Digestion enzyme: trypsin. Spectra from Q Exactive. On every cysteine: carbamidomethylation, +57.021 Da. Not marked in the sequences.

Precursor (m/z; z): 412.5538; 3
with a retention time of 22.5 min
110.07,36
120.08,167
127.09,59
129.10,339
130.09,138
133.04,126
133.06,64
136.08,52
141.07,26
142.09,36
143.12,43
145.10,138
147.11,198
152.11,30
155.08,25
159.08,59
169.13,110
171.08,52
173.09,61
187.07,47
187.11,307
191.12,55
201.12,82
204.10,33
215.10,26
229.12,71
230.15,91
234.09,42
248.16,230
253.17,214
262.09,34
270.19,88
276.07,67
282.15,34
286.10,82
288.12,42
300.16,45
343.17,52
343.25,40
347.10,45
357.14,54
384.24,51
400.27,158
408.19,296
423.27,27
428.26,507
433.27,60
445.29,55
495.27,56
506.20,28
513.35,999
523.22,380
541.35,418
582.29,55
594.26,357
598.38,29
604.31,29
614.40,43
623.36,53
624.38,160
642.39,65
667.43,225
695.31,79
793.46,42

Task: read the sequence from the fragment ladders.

Precursor m/z 412.5538, charge 3+, neutral mass 1234.640 Da.

For the y series, read from the C-terminus and start from water plus a proton (19.018):
y1 147.11: +128.09 = K
y2 248.16: +101.05 = T
y3 408.19: +160.03 = C(+57.02)
y4 523.22: +115.03 = D
y5 594.26: +71.04 = A
y6 695.31: +101.05 = T
Last y -> MH+ (whole peptide): 540.34 = a gap of unknown composition

b series from the N-terminal end, starting value H+ (1.007):
b2 270.19: +269.18 = a gap that may be L/I + R (this step gives no order)
b4 428.26: +158.07 = a gap that may be A + S, or G + T (this step gives no order)
b5 541.35: +113.09 = L/I
b6 642.39: +101.04 = T

That gives <269.18><158.07>LTADCTK; these steps do not settle the rest. Mass does not tell L from I, so L stands for either.

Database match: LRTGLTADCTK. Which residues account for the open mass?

269.18 Da is LR, whose residues add up to 269.185.
158.07 Da is TG, whose residues add up to 158.069.
The whole peptide comes to 1234.634 Da, against 1234.640 measured.

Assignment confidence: almost certain, 99%
Peak assignments: b2-NH3++ at 127.09, y1-H2O at 129.10, y1-NH3 at 130.09, Imm-C(cam) at 133.04, int(TG-H2O) at 141.07, int(TA-CO) at 145.10, y1 at 147.11, int(TA-H2O) at 155.08, int(TG) at 159.08, int(TA) at 173.09, int(AD) at 187.07, y2-H2O at 230.15, int(CT-CO) at 234.09, y2 at 248.16, b2-NH3 at 253.17, int(CT) at 262.09, b2 at 270.19, int(DC) at 276.07, int(TAD) at 288.12, a3 at 343.25, int(ADC) at 347.10, a4 at 400.27, y3 at 408.19, b4 at 428.26, y4-NH3 at 506.20, a5 at 513.35, y4 at 523.22, b5 at 541.35, y5 at 594.26, a6 at 614.40, b6-H2O at 624.38, b6 at 642.39, y6 at 695.31